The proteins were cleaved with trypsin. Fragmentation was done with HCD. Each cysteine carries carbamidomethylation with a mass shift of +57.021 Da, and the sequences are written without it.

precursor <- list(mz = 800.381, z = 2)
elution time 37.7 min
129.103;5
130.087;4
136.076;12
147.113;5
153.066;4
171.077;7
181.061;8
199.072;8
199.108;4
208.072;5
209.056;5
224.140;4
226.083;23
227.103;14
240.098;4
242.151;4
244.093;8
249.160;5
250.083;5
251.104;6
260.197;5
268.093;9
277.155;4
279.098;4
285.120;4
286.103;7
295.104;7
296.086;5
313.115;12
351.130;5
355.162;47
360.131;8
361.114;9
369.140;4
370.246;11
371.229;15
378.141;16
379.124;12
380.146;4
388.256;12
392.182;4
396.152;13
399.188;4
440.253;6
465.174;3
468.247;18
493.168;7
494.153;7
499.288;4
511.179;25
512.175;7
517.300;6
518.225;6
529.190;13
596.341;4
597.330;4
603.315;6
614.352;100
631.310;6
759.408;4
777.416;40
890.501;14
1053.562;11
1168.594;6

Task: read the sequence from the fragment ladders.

The precursor has m/z 800.381 and charge 2+, which gives a neutral mass of 1598.747 Da.

Series: y; read from: C-terminus; start: water plus a proton (19.018):
y1 147.113: +128.095 = K
y2 260.197: +113.084 = L/I
y3 388.256: +128.059 = Q
y4 517.300: +129.044 = E
y5 614.352: +97.052 = P
y6 777.416: +163.064 = Y
y7 890.501: +113.085 = L/I
y8 1053.562: +163.061 = Y
y9 1168.594: +115.032 = D
The last y ion falls 431.16 short of MH+, which corresponds to a stretch that the mass alone does not identify

Partial sequence: <gap 431.16>DYLYPEQLK. L is written for L/I.

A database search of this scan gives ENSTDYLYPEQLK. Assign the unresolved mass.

ENST accounts for the 431.16 gap (calc. 431.165).
Total: 1598.746 Da calculated, 1598.747 Da from the precursor.

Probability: 0.99
Peak annotations:
| m/z | ion |
|---|---|
| 147.113 | y(1) |
| 260.197 | y(2) |
| 388.256 | y(3) |
| 517.300 | y(4) |
| 614.352 | y(5) |
| 777.416 | y(6) |
| 890.501 | y(7) |
| 1053.562 | y(8) |
| 1168.594 | y(9) |
| 244.093 | b(2) |
| 129.103 | y(1)-H2O |
| 130.087 | y(1)-NH3 |
| 370.246 | y(3)-H2O |
| 371.229 | y(3)-NH3 |
| 499.288 | y(4)-H2O |
| 596.341 | y(5)-H2O |
| 597.330 | y(5)-NH3 |
| 759.408 | y(6)-H2O |
| 226.083 | b(2)-H2O |
| 313.115 | b(3)-H2O |
| 529.190 | b(5)-H2O |
| 199.108 | int. PE-CO |
| 227.103 | int. PE |
| 242.151 | int. QL |
| 249.160 | int. YL-CO |
| 251.104 | int. DY-CO |
| 277.155 | int. YL |
| 279.098 | int. DY |
| 355.162 | int. PEQ |
| 380.146 | int. TDY |
| 392.182 | int. DYL |
| 468.247 | int. PEQL |
| 518.225 | int. YPEQ |
| 136.076 | immonium Y |